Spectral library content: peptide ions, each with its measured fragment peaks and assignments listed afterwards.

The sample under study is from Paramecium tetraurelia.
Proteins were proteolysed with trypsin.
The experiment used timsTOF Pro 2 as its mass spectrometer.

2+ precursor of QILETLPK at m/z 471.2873
965.474 [100],
923.555 [44],
877.375 [29],
869.409 [6],
868.419 [24],
859.361 [27],
851.396 [5],
837.372 [5],
789.371 [27],
771.376 [7],
761.370 [21],
718.372 [8],
700.421 [40] y6,
680.389 [5] b6-H2O,
676.286 [74],
670.381 [5],
648.295 [6],
647.336 [20],
608.305 [17],
587.341 [27] y5,
585.275 [25],
539.245 [5],
533.280 [38],
532.308 [20],
516.254 [42],
507.260 [8],
474.730 [13],
462.781 [4],
461.269 [25],
458.296 [17] y4,
454.265 [4],
452.831 [5],
450.892 [7],
435.216 [4],
431.716 [3],
411.188 [14],
390.876 [14],
372.864 [15],
369.187 [44],
357.248 [4] y3,
351.174 [3],
338.645 [3],
333.211 [4],
272.170 [13],
261.125 [3],
254.161 [7],
253.176 [6],
244.165 [56] y2,
244.095 [3],
243.133 [7],
234.144 [6],
233.127 [6],
226.154 [5] y2-H2O,
225.122 [5] b2-NH3,
215.138 [11],
214.155 [12] a2,
209.092 [12],
197.128 [26],
196.144 [5],
181.097 [12],
147.113 [18] y1,
136.075 [20],
133.043 [18],
130.086 [5] y1-NH3
ID confidence: firm, 99%

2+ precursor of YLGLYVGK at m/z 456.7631
724.314 [7],
712.358 [7],
698.420 [29],
636.371 [36] y6,
613.298 [29],
595.283 [11],
585.344 [7],
514.303 [9],
467.228 [7],
466.265 [9] y4,
334.176 [22] b3,
303.202 [10] y3,
294.181 [29],
278.883 [6],
277.155 [5] b2,
271.959 [5],
269.703 [5],
254.150 [7],
249.161 [51] a2,
229.117 [18],
215.139 [17],
204.134 [24] y2,
201.123 [6],
201.086 [7],
187.144 [31],
183.076 [8],
175.119 [6],
174.056 [6],
173.092 [9],
155.082 [17],
147.113 [19] y1,
146.060 [6],
143.117 [8],
137.800 [5],
136.076 [100] Imm-Y,
134.511 [4],
130.087 [16] y1-NH3,
129.103 [13] y1-H2O,
120.081 [6],
118.328 [4],
102.055 [9],
97.483 [8],
86.097 [36] Imm-L/I,
84.082 [14] Imm-K-NH3,
84.045 [8],
72.082 [80] Imm-V,
70.066 [4],
67.850 [44],
65.759 [4]
ID confidence: firm, 99%

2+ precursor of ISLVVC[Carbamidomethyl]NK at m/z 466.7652
819.434 [72] y7,
732.405 [50] y6,
717.425 [32],
705.393 [48],
647.360 [34],
622.312 [27],
619.321 [33] y5,
448.902 [90],
421.181 [22] y3,
368.936 [98],
359.206 [19],
340.383 [20],
319.157 [32],
308.944 [26],
296.195 [20] b3-H2O,
271.024 [31],
215.137 [28],
204.133 [32],
201.122 [76] b2,
199.180 [19],
187.143 [93],
173.127 [25] a2,
164.443 [17],
148.877 [15],
147.111 [33] y1,
136.075 [25],
130.086 [22] y1-NH3,
129.101 [100] y1-H2O
ID confidence: firm, 98%

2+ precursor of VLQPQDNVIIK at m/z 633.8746
1179.588 [5],
1069.556 [35],
1054.582 [2] y9,
1038.550 [3],
1036.569 [18] y9-H2O,
926.525 [100] y8,
909.493 [2] y8-NH3,
908.508 [1] y8-H2O,
844.439 [4],
829.472 [4] y7,
812.442 [2] y7-NH3,
780.422 [5],
777.378 [3] b7-H2O,
763.387 [2],
729.416 [3],
701.417 [7] y6,
667.337 [9] internal-PQDNVI,
665.286 [5],
664.300 [1],
650.313 [4],
639.341 [2],
586.389 [4] y5,
566.217 [2],
554.255 [11] internal-PQDNV,
537.226 [3],
526.259 [3],
455.185 [2] internal-PQDN,
448.248 [1],
393.982 [2],
373.279 [3] y3,
355.233 [3],
349.180 [4],
341.216 [8] b3,
341.146 [3] internal-PQD,
337.150 [2],
284.195 [4],
260.196 [5] y2,
258.106 [1],
256.164 [4],
243.132 [2],
242.149 [5] internal-LQ,
240.096 [1],
230.186 [2],
226.118 [3] internal-QP,
213.159 [23] b2,
209.091 [2],
185.164 [38] a2,
185.128 [2],
181.096 [1],
157.133 [1],
147.112 [9] y1,
130.086 [2] y1-NH3,
129.102 [2] y1-H2O,
129.065 [1],
101.071 [31] Imm-Q,
97.482 [2]
ID confidence: firm, 99%